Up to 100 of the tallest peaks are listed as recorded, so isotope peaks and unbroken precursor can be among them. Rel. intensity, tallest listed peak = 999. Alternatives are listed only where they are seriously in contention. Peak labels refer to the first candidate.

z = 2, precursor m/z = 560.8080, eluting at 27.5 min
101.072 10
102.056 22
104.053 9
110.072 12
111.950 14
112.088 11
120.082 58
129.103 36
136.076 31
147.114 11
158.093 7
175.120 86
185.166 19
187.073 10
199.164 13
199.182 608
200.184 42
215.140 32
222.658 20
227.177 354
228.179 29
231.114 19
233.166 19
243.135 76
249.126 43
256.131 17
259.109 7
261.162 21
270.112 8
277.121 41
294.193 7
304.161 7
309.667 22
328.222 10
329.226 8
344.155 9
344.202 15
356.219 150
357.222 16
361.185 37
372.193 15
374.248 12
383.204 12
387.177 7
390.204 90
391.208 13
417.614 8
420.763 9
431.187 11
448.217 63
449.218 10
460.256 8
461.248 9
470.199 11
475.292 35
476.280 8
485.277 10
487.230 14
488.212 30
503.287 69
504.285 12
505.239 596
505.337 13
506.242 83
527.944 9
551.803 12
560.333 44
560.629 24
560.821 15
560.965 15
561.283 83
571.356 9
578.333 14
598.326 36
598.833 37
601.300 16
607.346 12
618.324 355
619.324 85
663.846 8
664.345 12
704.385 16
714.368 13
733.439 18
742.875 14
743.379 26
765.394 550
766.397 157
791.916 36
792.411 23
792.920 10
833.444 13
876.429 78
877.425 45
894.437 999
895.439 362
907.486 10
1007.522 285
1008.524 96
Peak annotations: 175.120 y1 | 304.161 y2 | 361.185 y3 | 448.217 y4 | 505.239 y5 | 618.324 y6 | 309.667 y6++ | 765.394 y7 | 383.204 y7++ | 894.437 y8 | 1007.522 y9 | 227.177 b2 | 356.219 b3 | 503.287 b4 | 158.093 y1-NH3 | 344.155 y3-NH3 | 431.187 y4-NH3 | 487.230 y5-H2O | 488.212 y5-NH3 | 601.300 y6-NH3 | 876.429 y8-H2O | 485.277 b4-H2O | 199.182 a2 | 328.222 a3 | 475.292 a4 | 551.803 prec-H2O++ | 187.073 GE internal | 215.140 LE-CO internal | 233.166 FL-CO internal | 243.135 LE internal | 249.126 EF-CO internal | 259.109 EF-H2O internal | 261.162 FL internal | 277.121 EF internal | 372.193 LEF-H2O internal | 390.204 LEF internal | 102.056 immonium E | 112.088 immonium R-NH3 | 120.082 immonium F | 200.184 a2 iso1 | 228.179 b2 iso1 | 357.222 b3 iso1 | 391.208 LEF internal iso1 | 449.218 y4 iso1 | 506.242 y5 iso1 | 619.324 y6 iso1 | 766.397 y7 iso1 | 877.425 y8-H2O iso1 | 895.439 y8 iso1 | 1008.524 y9 iso1
Top candidate: ILEFLGSGER, secure, 99%
Monoisotopic mass: 1119.5924 Da | Intensity explained: 87% | Cleavages seen: 9 of 9 | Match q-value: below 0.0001 | Protein match: HTH ArsR-type DNA-binding domain protein (DEACI_2871, A0A8S0W425) | Residues: 26-35 | Protein's organism: Acididesulfobacillus acetoxydans

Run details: The biological material was derived from Acididesulfobacillus acetoxydans. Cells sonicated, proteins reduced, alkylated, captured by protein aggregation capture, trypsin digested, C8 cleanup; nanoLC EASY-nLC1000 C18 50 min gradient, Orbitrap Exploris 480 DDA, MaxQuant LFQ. Conditions of this sample: strain: DSM 29876; material: cells; medium: anoxic basal medium with glycerol and yeast extract; time: mid-exponential phase; treatment: nitrate as electron acceptor (20 mM nitrate). Protease: trypsin. Tandem mass spectra were obtained on Orbitrap Exploris 480 by means of HCD fragmentation.